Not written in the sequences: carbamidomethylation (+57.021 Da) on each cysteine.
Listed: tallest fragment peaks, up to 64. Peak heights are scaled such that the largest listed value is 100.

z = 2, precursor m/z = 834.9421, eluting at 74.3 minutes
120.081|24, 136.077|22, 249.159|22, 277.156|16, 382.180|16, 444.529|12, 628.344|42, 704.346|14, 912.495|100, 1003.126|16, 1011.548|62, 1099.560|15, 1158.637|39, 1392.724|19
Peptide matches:
- IYSFFVGGAVPENLR - highly likely, 90%
Molecular formula: C79H117N19O21 | Calculated mass: 1667.8671 Da | Precursor mass error: +1.5 ppm | Explained intensity: 87% | Bonds covered: 5 of 14 | Protein match: Acid phosphatase (AO090011000300, Q2U0U6) | Residues: 262-276 | Taxon: Aspergillus oryzae | Neutral mass: 1667.870 Da
Fragment ions:
628.34	y5
912.50	y9
1011.55	y10 +V
1158.64	y11 +F
1392.72	y13 +SF
277.16	b2 +IY
249.16	a2
382.18	int(SFF)
120.08	imm(F)
136.08	imm(Y)

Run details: Organisms in this study: Lathyrus oleraceus and Aspergillus oryzae RIB40. Recorded for this sample: material: aqueous extract of colonized pea; time: 7 days; medium: whole yellow pea (solid-state fermentation). The proteins underwent trypsin digestion. Mass spectrometer: Orbitrap Exploris 480.